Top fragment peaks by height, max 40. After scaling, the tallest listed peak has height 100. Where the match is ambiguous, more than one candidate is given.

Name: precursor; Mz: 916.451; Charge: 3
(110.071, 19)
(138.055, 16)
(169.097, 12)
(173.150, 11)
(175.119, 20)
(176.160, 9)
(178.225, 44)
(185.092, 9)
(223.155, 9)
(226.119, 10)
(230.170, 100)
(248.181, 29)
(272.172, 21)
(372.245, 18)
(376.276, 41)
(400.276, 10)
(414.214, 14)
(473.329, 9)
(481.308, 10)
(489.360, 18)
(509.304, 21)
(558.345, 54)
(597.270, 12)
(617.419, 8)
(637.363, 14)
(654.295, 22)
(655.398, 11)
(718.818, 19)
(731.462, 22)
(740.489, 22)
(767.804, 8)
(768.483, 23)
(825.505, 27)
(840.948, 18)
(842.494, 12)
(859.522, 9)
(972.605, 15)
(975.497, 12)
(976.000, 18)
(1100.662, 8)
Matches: {"[+229.1629]-AAHQES[+79.9663]DNENEIQIQNQLK[+229.1629]": "confident"}
Elemental formula: C106[13C]8H186N31[15N]2O43P; Theoretical neutral mass: 2746.3329 Da; Explained intensity: 48%; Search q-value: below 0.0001; Measured neutral mass: 2746.331 Da; Stretches of unproven order: A1-A2, E5-E11
Ions assigned: {"230.170": "cleaved tag", "376.276": "y(1)", "731.462": "y(4)", "654.295": "b(10)-H3PO4++", "509.304": "b(3)", "110.071": "H immonium", "718.818": "b(11)-H3PO4++", "489.360": "y(2)", "372.245": "b(2)", "972.605": "y(6)", "637.363": "b(4)", "597.270": "b(9)-H3PO4++", "842.494": "y(5)-NH3", "481.308": "a(3)", "859.522": "y(5)", "1100.662": "y(7)", "617.419": "y(3)", "767.804": "b(11)++"}

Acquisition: In terms of species, the sample is from Mus musculus. Sample details: strain: mouse embryonic fibroblasts; material: cells; medium: 25 mM glucose medium; extract: Fe-NTA phosphopeptide enrichment; mixed genotypes: IRE1 knockout and IRE1 knockout with IRE1-HA re-expression. The protease here was trypsin. These are HCD spectra acquired on Orbitrap Fusion Lumos.